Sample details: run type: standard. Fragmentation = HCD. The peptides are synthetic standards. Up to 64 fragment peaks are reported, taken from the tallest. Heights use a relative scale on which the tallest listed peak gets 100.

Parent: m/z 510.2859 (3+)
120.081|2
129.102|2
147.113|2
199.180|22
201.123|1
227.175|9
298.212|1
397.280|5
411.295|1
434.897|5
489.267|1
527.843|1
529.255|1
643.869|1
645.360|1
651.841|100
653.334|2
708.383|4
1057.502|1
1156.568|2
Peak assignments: y1 +K at 147.113, y10++ at 651.841, y10+++ at 434.897, y11++ +L at 708.383, b2 +LL at 227.175, y1-H2O at 129.102, a2 at 199.180
First choice: LLPRWASC[Carbamidomethyl]WLVK (90%)
Molecular formula: C73H113N19O15S
Theoretical neutral mass: 1527.8384 Da
Mass error: -1.7 ppm